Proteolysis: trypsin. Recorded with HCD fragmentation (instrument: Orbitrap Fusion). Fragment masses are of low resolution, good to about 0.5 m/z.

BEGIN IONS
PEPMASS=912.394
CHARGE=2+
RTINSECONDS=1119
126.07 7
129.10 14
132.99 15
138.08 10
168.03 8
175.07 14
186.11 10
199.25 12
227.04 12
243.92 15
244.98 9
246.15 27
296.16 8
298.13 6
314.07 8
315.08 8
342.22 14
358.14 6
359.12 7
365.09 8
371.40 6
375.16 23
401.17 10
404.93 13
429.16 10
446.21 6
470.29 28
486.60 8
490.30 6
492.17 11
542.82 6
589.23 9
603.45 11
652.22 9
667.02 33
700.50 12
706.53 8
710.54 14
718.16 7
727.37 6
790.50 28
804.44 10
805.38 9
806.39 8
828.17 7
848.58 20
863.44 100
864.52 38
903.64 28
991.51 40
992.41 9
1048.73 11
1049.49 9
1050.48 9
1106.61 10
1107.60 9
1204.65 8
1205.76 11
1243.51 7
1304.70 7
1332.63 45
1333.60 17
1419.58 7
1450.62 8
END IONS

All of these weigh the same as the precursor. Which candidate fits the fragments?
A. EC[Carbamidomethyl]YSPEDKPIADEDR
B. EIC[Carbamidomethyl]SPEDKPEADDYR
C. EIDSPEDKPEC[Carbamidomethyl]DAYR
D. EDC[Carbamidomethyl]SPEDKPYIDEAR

D fits best. b and y ions matched in the spectrum: 3 for A, 2 for B, 2 for C and 18 for D.

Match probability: 99%
Peak annotations: 175.07: y1 | 227.04: b2-H2O | 246.15: y2 | 358.14: y3-NH3 | 375.16: y3 | 490.30: y4 | 492.17: b4 | 589.23: b5 | 603.45: y5 | 667.02: y11^2+ | 710.54: y12^2+ | 718.16: b6 | 790.50: y13^2+ | 863.44: y7 | 864.52: y7 isotope | 903.64: parent-H2O^2+ | 991.51: y8 | 992.41: y8 isotope | 1106.61: y9 | 1107.60: y9 isotope | 1332.63: y11 | 1333.60: y11 isotope | 1419.58: y12